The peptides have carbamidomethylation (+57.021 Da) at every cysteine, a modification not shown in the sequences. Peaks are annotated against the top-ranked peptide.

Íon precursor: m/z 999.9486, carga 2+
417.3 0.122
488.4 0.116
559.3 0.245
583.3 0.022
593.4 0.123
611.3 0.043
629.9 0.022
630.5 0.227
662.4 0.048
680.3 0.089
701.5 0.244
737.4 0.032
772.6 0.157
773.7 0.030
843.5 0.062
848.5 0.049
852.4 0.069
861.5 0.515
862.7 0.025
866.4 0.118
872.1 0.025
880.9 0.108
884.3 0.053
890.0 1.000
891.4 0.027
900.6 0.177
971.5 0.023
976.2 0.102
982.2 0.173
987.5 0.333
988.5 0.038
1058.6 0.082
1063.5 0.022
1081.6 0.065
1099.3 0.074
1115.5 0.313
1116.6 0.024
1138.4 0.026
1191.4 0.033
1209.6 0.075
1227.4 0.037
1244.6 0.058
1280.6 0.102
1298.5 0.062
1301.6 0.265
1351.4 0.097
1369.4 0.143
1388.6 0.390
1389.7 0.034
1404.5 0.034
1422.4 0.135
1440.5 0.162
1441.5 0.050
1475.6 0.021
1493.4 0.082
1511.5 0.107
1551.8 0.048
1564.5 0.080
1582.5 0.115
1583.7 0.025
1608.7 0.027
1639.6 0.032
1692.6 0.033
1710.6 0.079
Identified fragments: y22²⁺ 890.0, y21²⁺ 861.5, y18 1388.6, y13 987.5, y15 1115.5, y17 1301.6, y7 559.3, y9 701.5, y8 630.5, y12 900.6, b17 1440.5, y10 772.6, b16 1369.4, b17-H2O 1422.4, b6-H2O 593.4, y5 417.3, b9-H2O 866.4, y6 488.4, b19 1582.5, y22-H2O²⁺ 880.9, b18 1511.5, b15-H2O 1280.6, b16-H2O 1351.4, b7-H2O 680.3, y14 1058.6, b19-H2O 1564.5, b21 1710.6, b14-H2O 1209.6, b12 1099.3, b15 1298.5, y11 843.5, y16 1244.6, b9 884.3, b17 13C 1441.5, y19 1551.8, b6 611.3, y13 13C 988.5, b14 1227.4, y18 13C 1389.7, b21-H2O 1692.6, b20 1639.6, b8-H2O 737.4, y10 13C 773.7, y20 1608.7, b13-H2O 1138.4, b19 13C 1583.7, y15 13C 1116.6, y23²⁺ 971.5, a6 583.3
Call: GYGP(+15.99)GYSGEGASGAAAAAAGAGGR [0.90]
Formula: C82H123N27O32; Precursor mass error: -0.0 ppm; Backbone bonds with an ion: 21 of 23; Order taken from the database: G22-R24

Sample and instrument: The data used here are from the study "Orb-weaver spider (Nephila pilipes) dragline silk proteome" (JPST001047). Derived from Nephila pilipes. Recorded for this sample: material: dragline silk. Protein cleavage by trypsin. The mass spectrometer was LTQ Orbitrap. Fragment tolerance: 0.5 m/z.